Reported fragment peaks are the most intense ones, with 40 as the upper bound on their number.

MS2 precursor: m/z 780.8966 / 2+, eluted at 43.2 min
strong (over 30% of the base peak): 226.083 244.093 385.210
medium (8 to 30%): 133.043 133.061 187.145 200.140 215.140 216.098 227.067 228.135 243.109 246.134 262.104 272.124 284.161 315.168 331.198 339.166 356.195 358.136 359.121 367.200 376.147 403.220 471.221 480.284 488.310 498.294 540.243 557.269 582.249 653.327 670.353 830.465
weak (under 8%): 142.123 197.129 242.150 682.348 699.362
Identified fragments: 133.06: y1, 262.10: y2, 376.15: y3, 215.14: b2, 403.22: b4, 830.47: b8, 244.09: y2-H2O, 358.14: y3-H2O, 359.12: y3-NH3, 471.22: y4-H2O, 197.13: b2-H2O, 284.16: b3-H2O, 385.21: b4-H2O, 498.29: b5-H2O, 187.15: a2, 200.14: internal-NL-CO, 228.14: internal-NL, 242.15: internal-LQ, 243.11: internal-QN, 315.17: internal-ISN, 356.20: internal-NLQ
Shortlist:
* LTSTISNLQNINEN (fairly high, 90%)
Modifications: none | Theoretical neutral mass: 1559.7791 Da | Error: -0.3 ppm | Share of listed intensity explained: 63% | Bonds covered: 6 of 13 | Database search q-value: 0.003 | Cleavage: one end was not made by the enzyme

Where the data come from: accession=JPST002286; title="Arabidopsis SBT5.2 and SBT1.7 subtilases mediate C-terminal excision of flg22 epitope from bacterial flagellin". The sample: organism: Arabidopsis thaliana; strain: Columbia; material: submerged culture medium; genotype: wild type; medium: B5 liquid medium with 1% sucrose; extract: Lys-C/trypsin digest. Proteins were proteolysed with trypsin. MS2 spectra: HCD, acquired on Q Exactive.